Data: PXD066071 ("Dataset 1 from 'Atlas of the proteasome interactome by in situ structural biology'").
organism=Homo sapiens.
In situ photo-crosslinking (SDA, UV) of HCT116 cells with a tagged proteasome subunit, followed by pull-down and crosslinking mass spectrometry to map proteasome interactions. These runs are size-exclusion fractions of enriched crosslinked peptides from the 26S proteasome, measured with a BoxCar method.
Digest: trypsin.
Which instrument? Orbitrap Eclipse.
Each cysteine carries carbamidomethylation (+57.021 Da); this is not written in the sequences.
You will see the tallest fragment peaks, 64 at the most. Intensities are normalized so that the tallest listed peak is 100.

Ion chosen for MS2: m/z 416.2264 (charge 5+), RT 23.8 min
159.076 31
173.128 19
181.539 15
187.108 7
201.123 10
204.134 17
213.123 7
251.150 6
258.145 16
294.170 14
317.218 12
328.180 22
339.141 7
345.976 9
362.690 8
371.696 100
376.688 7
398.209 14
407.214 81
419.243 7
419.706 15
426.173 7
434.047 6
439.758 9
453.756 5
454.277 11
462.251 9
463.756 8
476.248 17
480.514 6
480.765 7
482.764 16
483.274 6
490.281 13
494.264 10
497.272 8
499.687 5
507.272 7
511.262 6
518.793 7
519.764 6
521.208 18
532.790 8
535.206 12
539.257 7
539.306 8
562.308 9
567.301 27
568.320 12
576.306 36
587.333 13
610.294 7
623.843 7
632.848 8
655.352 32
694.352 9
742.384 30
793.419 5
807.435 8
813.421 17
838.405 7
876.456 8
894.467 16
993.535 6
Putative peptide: SAVADKHELLSLASSNHLGK (99%)
Modifications: none
Mass error: -0.4 ppm
Explained intensity: 66%
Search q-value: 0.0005
Protein match: Eukaryotic translation initiation factor 3 subunit H (EIF3H, O15372)
Position in protein: 222-241
Neutral mass: 2076.096 Da
Identified fragments:
* 159.076 = b2
* 173.128 = internal-LS-CO
* 187.108 = y2-NH3
* 201.123 = internal-LS
* 204.134 = y2
* 251.150 = internal-HL
* 258.145 = b3
* 317.218 = y3
* 328.180 = y6++
* 339.141 = internal-SNH
* 362.690 = y7-H2O++
* 371.696 = y7++
* 398.209 = y8-H2O++
* 407.214 = y8++
* 419.706 = b8++
* 426.173 = internal-SSNH
* 454.277 = y4
* 463.756 = y9++
* 476.248 = b9++
* 507.272 = y10++
* 532.790 = b10++
* 567.301 = b11-H2O++
* 568.320 = y5
* 576.306 = b11++
* 623.843 = b12-H2O++
* 632.848 = b12++
* 655.352 = y6
* 742.384 = y7
* 813.421 = y8
* 838.405 = b8